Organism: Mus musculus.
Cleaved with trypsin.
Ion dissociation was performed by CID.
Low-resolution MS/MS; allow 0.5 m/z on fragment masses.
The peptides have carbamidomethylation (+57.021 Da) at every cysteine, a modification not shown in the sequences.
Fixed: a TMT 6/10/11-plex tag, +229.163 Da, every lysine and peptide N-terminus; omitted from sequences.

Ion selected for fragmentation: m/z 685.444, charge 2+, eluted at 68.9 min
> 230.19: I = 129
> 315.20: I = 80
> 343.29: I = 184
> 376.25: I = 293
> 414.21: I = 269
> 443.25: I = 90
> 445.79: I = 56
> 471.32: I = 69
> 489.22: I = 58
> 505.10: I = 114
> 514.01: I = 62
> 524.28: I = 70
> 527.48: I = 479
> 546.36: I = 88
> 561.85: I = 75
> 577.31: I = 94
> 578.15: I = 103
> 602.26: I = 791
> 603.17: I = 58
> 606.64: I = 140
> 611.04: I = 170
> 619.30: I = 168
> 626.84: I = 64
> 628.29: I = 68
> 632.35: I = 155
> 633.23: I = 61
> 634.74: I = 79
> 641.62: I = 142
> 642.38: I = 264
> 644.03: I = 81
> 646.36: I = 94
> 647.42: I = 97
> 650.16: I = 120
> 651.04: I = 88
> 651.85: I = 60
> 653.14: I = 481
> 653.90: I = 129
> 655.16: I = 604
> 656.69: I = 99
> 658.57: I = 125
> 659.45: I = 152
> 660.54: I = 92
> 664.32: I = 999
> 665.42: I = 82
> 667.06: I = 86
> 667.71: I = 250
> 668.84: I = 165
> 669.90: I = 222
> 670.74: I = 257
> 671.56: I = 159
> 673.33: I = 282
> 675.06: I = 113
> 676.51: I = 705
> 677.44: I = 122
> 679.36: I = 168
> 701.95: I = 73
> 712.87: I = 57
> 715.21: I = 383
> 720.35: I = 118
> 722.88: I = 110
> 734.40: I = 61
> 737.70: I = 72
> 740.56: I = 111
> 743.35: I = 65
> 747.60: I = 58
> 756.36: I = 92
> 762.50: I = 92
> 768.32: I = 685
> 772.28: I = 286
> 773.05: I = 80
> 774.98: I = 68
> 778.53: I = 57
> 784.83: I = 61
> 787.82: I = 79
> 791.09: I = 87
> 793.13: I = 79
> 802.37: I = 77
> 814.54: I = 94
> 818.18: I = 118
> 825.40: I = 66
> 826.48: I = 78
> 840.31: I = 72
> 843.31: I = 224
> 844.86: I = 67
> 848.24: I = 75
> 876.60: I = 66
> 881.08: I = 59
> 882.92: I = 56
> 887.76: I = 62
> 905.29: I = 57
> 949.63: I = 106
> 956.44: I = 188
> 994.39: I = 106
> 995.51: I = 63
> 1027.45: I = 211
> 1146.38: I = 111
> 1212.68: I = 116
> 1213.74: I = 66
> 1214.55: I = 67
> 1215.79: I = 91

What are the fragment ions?
315.20 (a1) | 343.29 (b1) | 376.25 (y1) | 414.21 (b2) | 505.10 (y2) | 527.48 (b3) | 602.26 (y3) | 603.17 (y3 13C) | 655.16 (b4) | 676.51 (precursor-H2O(2+)) | 715.21 (y4) | 768.32 (b5) | 825.40 (y5-H2O) | 826.48 (y5-NH3) | 843.31 (y5) | 956.44 (y6) | 994.39 (b7) | 995.51 (b7 13C) | 1027.45 (y7)

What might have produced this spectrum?
LAIQLPEK (confidence 99%)

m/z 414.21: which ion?
m/z 414.21 is b2: the first 2 residues (LA), charge 1+.

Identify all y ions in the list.
y1, y2, y3, y4, y5, y6 and y7.

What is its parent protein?
Intraflagellar transport protein 122 homolog (Ift122, Q6NWV3), residues 342 to 349.